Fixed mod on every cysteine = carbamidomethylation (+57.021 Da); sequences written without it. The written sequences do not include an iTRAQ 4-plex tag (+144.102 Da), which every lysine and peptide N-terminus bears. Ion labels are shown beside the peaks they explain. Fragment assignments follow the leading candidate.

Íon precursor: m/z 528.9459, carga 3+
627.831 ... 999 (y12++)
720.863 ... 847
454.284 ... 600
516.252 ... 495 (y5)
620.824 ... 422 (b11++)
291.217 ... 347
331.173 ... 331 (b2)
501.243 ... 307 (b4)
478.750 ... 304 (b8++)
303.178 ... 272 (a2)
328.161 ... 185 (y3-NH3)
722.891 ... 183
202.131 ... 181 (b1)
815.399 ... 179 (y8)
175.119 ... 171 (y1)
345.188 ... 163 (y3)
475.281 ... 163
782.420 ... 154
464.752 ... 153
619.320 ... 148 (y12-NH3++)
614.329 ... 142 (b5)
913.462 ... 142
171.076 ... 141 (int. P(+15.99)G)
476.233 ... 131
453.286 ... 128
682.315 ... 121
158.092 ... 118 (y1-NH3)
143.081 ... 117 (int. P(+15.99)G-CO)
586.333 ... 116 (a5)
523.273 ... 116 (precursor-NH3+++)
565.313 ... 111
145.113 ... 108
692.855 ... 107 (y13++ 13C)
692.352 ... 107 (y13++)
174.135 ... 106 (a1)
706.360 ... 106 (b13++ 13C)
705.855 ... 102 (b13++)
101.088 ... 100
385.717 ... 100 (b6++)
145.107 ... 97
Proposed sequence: GEP(+15.99)GLRGEIGNP(+15.99)GR, 75%
Measured neutral mass: 1583.816 Da

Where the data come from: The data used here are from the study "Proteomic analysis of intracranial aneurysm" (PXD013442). Material from Homo sapiens was analysed. Sample details: material: brain vessel tissue; groups in itraq mix: control and three intracranial aneurysm subgroups (pooled). Digestion enzyme: trypsin. Spectra were acquired by HCD fragmentation; the instrument was LTQ Orbitrap.